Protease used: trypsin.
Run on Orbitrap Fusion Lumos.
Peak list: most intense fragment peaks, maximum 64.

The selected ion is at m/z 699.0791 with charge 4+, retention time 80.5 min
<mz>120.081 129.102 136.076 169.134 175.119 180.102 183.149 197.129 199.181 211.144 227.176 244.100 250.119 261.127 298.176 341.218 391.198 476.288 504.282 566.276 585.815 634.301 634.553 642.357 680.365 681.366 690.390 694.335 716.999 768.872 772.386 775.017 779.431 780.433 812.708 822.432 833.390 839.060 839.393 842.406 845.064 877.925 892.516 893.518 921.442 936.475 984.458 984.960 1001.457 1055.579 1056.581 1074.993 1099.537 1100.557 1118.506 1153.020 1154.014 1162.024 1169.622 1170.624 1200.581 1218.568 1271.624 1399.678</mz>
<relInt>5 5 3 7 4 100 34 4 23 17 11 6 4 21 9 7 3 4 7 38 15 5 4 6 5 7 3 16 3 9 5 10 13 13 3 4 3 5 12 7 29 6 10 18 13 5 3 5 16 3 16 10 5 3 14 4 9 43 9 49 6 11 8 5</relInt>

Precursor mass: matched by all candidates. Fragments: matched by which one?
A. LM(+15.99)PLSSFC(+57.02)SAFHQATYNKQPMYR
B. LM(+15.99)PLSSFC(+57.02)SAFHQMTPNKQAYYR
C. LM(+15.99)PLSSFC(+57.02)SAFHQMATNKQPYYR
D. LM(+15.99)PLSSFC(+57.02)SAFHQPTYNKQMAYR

It's A: LM(+15.99)PLSSFC(+57.02)SAFHQATYNKQPMYR. For the b and y ions, the match counts are 23 for A, 17 for B, 17 for C and 17 for D.

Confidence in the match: 0.99
Fragment matches: imm(F) = 120.081 | imm(Y) = 136.076 | y1 = 175.119 | b2-CH4SO = 197.129 | b2 = 261.127 | int PLS = 298.176 | y4 = 566.276 | y5 = 694.335 | y17^3 = 716.999 | y12^2 = 768.872 | y19^3 = 775.017 | y20^3 = 812.708 | y6 = 822.432 | y13^2 = 842.406 | y21^3 = 845.064 | y14^2 = 877.925 | y15^2 = 921.442 | y7 = 936.475 | y16^2 = 1001.457 | y17^2 = 1074.993 | y8 = 1099.537 | y18^2 = 1118.506 | y19-H2O^2 = 1153.020 | y19^2 = 1162.024 | y9 = 1200.581 | y20^2 = 1218.568 | y10 = 1271.624 | y11 = 1399.678